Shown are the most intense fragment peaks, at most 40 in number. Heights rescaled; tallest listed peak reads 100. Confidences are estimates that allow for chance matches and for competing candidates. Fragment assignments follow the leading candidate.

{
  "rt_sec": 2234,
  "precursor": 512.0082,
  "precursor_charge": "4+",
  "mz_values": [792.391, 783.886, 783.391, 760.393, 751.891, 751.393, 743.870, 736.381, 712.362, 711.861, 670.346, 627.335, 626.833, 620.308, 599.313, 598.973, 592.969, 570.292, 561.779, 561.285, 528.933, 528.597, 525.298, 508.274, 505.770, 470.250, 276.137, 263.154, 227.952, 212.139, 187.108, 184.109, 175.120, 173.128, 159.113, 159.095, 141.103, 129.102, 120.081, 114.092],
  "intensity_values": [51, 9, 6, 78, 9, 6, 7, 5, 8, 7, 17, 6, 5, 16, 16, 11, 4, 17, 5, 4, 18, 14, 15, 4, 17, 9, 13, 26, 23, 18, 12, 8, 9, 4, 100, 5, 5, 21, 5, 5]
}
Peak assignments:
- 175.120: y1 +R
- 525.298: y4 +GHR
- 263.154: y4^2
- 470.250: y7^2 +WLD
- 505.770: y8^2 +A
- 570.292: y9^2 +E
- 626.833: y10^2 +L
- 670.346: y11^2 +S
- 743.870: y12^2 +M[Oxidation]
- 792.391: y13^2 +P
- 528.597: y13^3
- 620.308: y15^3 +M[Oxidation]K
- 187.108: b2 +SV
- 508.274: y4-17
- 736.381: y6-17
- 561.285: y9-18^2
- 561.779: y9-17^2
- 760.393: y13-64^2
- 783.391: y13-18^2
- 783.886: y13-17^2
- 159.113: a2
- 276.137: int(M[Oxidation]K)
- 528.933: y13^3 M+1
- 627.335: y10^2 M+1
Match: SVM[Oxidation]KPM[Oxidation]SLEAWLDGHRR - firm
Mods: oxidation on M3 and oxidation on M6
Chemical formula: C87H141N27O26S2
Backbone bonds with an ion: 10 of 16
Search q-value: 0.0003
Protein's organism: Heterocephalus glaber
Measured neutral mass: 2044.004 Da
Residues the ladder does not order: S1-V2, M3-K4, W11-D13, G14-R16

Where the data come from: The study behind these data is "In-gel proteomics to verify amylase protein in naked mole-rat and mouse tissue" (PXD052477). Species in the dataset: Mus musculus and Heterocephalus glaber. Recorded for this sample: extract: in-gel tryptic digest. Protease used: trypsin. The measurements used Orbitrap Exploris 480 as the mass spectrometer and HCD for fragmentation.